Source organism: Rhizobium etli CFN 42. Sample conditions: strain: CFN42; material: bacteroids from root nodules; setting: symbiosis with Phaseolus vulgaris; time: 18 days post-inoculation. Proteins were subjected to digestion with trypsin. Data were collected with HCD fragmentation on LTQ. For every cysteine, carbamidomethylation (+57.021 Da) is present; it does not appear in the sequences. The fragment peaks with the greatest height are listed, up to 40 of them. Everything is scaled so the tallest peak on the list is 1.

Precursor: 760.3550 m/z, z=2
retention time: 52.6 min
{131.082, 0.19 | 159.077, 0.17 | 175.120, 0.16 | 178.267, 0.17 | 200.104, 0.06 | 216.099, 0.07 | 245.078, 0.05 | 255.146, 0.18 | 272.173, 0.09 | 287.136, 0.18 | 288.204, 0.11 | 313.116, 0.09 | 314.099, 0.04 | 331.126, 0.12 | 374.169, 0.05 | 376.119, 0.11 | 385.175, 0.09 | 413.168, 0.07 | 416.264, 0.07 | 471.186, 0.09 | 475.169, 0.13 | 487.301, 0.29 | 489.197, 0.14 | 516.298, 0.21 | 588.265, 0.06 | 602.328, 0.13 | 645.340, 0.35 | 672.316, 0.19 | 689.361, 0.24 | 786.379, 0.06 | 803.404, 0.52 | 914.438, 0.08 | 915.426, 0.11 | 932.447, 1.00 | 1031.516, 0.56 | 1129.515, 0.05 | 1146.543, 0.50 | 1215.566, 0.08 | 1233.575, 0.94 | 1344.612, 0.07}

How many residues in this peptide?
Number of residues: 14.

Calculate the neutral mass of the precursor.
It comes to 1518.695 Da, via (m/z − 1.00728) × 2.

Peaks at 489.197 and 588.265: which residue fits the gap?
The spacing of 99.068 matches valine (V), whose residue mass is 99.068.

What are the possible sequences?
SAQSDVENSDAQLR
Conf.: very high, 99%

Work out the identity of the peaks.
932.447 is y8, 1233.575 is y11, 1031.516 is y9, 803.404 is y7, 1146.543 is y10, 487.301 is y4, 689.361 is y6, 131.082 is a2, 672.316 is y12-H2O^2, 287.136 is b3, 159.077 is b2, 175.120 is y1, 489.197 is b5, 602.328 is y5, 331.126 is QSD internal, 915.426 is y8-NH3, 288.204 is y2, 471.186 is b5-H2O, 313.116 is QSD-H2O internal, 914.438 is y8-H2O, 1215.566 is y11-H2O, 216.099 is QS internal, 1344.612 is y12-NH3, 416.264 is y3, 588.265 is b6, 200.104 is AQ internal, 786.379 is y7-NH3, 374.169 is b4, 1129.515 is y10-NH3

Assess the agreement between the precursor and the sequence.
The expected m/z is 760.3528, making the error +2.9 ppm.

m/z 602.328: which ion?
m/z 602.328 is identified as y5, representing the last 5 residues (DAQLR), charge 1+.